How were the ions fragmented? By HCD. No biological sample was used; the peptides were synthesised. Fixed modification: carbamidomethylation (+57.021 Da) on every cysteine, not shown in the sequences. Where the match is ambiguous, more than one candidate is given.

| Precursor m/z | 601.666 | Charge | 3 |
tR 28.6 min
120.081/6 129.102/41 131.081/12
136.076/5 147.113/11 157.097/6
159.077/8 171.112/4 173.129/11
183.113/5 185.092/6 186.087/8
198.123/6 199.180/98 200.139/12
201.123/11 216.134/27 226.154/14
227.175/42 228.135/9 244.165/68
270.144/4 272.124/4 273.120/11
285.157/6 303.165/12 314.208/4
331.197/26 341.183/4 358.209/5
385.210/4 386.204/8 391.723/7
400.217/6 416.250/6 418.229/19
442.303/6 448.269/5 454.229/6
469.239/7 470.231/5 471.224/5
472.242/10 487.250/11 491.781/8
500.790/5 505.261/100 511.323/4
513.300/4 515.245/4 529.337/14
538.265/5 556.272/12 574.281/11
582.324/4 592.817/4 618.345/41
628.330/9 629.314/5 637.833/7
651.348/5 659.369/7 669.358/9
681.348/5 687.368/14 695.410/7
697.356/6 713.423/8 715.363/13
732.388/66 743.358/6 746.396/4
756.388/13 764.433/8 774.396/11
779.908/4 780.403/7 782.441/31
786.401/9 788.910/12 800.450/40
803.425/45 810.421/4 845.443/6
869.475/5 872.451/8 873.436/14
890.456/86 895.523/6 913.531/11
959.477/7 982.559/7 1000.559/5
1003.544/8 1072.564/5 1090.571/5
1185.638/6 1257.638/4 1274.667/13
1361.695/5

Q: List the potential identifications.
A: LLSKSPSSLSANISSSPK
Probability: 0.99

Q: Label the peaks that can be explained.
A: 147.11 [y1], 244.17 [y2], 331.20 [y3], 418.23 [y4], 505.26 [y5], 618.35 [y6], 732.39 [y7], 803.43 [y8], 890.46 [y9], 1003.54 [y10], 1090.57 [y11], 1274.67 [y13], 637.83 [y13^2], 1361.70 [y14], 681.35 [y14^2], 788.91 [y16^2], 227.18 [b2], 314.21 [b3], 442.30 [b4], 529.34 [b5], 713.42 [b7], 800.45 [b8], 913.53 [b9], 1000.56 [b10], 500.79 [b10^2], 1185.64 [b12], 129.10 [y1-H2O], 226.15 [y2-H2O], 157.10 [y3-H2O^2], 400.22 [y4-H2O], 487.25 [y5-H2O], 715.36 [y7-NH3], 786.40 [y8-NH3], 872.45 [y9-H2O], 873.44 [y9-NH3], 1072.56 [y11-H2O], 1257.64 [y13-NH3], 629.31 [y13-NH3^2], 779.91 [y16-H2O^2], 511.32 [b5-H2O], 695.41 [b7-H2O], 782.44 [b8-H2O], 391.72 [b8-H2O^2], 895.52 [b9-H2O], 448.27 [b9-H2O^2], 982.56 [b10-H2O], 491.78 [b10-H2O^2], 199.18 [a2], 131.08 [int. SA-CO], 159.08 [int. SA], 173.13 [int. LS-CO], 183.11 [int. LS-H2O], 185.09 [int. SP], 186.09 [int. AN], 198.12 [int. SK-H2O], 200.14 [int. NI-CO], 201.12 [int. LS], 216.13 [int. SK], 228.14 [int. NI], 272.12 [int. SPS], 273.12 [int. SAN], 285.16 [int. SKS-H2O], 303.17 [int. SKS], 385.21 [int. PSSL], 386.20 [int. LSAN], 416.25 [int. LSKS], 472.24 [int. PSSLS], 780.40 [y16-H2O^2 iso1]

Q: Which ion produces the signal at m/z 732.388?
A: Assignment for m/z 732.388: y7, i.e. the last 7 residues (NISSSPK), charge 1+.

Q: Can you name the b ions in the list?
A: b2, b3, b4, b5, b7, b8, b9, b10 and b12.

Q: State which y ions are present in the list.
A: y1, y2, y3, y4, y5, y6, y7, y8, y9, y10, y11, y13, y14 and y16.

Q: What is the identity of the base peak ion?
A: m/z 505.261 represents y5, namely the last 5 residues (SSSPK), charge 1+.